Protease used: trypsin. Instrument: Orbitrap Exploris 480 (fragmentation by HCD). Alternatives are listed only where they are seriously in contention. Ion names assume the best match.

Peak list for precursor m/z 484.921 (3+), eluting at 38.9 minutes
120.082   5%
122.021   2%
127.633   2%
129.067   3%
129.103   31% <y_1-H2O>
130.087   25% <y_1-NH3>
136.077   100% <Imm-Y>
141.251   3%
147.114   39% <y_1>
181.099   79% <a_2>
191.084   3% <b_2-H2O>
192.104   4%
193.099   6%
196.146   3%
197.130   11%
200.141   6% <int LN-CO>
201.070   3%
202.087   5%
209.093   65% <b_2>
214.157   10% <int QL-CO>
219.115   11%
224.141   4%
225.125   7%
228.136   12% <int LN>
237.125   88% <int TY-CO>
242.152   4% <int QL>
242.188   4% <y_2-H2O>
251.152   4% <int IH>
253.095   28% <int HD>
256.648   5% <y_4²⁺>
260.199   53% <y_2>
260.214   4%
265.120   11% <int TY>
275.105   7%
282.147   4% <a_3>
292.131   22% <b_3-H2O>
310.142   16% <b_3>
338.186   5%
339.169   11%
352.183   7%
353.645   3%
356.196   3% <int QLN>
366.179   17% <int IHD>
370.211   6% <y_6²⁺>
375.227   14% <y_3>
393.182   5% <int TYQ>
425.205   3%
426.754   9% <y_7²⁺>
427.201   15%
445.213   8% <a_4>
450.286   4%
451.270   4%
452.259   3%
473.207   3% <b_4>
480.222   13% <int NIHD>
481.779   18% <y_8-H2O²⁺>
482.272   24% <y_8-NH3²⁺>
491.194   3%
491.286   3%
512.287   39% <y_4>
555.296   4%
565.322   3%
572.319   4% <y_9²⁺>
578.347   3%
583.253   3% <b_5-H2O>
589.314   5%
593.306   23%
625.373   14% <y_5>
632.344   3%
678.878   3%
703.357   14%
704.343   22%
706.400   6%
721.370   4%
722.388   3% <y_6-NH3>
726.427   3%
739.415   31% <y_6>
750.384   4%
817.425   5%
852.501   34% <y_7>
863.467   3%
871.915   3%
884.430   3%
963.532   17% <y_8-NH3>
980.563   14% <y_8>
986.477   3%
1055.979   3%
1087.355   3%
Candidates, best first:
* [Glu->pyro-Glu]-EPTYQLNIHDIK [70%]